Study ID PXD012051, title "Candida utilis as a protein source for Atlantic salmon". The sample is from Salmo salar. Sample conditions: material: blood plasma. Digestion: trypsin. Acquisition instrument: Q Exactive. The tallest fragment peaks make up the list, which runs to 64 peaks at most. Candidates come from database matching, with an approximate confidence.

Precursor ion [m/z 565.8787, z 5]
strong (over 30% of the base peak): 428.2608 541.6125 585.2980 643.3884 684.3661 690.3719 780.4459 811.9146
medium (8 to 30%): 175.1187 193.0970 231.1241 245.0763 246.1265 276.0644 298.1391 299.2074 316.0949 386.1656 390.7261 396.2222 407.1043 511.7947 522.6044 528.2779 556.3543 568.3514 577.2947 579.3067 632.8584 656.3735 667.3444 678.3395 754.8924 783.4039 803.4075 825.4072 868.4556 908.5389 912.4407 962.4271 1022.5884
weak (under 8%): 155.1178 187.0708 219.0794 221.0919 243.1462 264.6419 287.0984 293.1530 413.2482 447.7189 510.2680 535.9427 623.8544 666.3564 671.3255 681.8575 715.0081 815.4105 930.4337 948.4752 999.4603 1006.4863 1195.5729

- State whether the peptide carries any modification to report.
  Yes. Mods: carbamidomethylation on C10.

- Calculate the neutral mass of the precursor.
  From (m/z − 1.00728) × 5 we get 2824.357 Da.

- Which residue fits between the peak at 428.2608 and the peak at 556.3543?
  The residue matching the gap of 128.0935 is lysine (K), residue mass 128.0950.

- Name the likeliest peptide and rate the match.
  KAVNDGVMDC[+57.0215]LGGEDEINKHSKPVGR
Confidence in the match: firm, 99%

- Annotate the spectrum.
    175.1187 y1
  187.0708 internal-GE
  243.1462 internal-NK
  245.0763 internal-ED
  264.6419 b5 2+
  276.0644 internal-DC[+57.0215]
  287.0984 internal-NDG
  293.1530 b6 2+
  299.2074 b3
  386.1656 internal-VNDG
  390.7261 y7 2+
  396.2222 b4-NH3
  407.1043 internal-MDC[+57.0215]
  413.2482 b4
  428.2608 y4
  510.2680 b5-H2O
  511.7947 y9 2+
  522.6044 y14 3+
  528.2779 b5
  541.6125 y15 3+
  556.3543 y5
  579.3067 y16 3+
  585.2980 b6
  623.8544 y11-H2O 2+
  632.8584 y11 2+
  643.3884 y6
  656.3735 a7
  666.3564 b7-H2O
  667.3444 b7-NH3
  681.8575 y12-NH3 2+
  684.3661 b7
  690.3719 y12 2+
  754.8924 y13 2+
  780.4459 y7
  783.4039 y14 2+
  803.4075 y15-NH3 2+
  811.9146 y15 2+
  815.4105 b8
  868.4556 y16 2+
  908.5389 y8
  930.4337 b9
  948.4752 y17 2+
  1022.5884 y9

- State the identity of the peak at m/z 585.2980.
  That's b6 at m/z 585.2980, in other words the first 6 residues (KAVNDG), charge 1+.

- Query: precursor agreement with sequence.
  The error is -0.9 ppm relative to the theoretical m/z of 565.8792.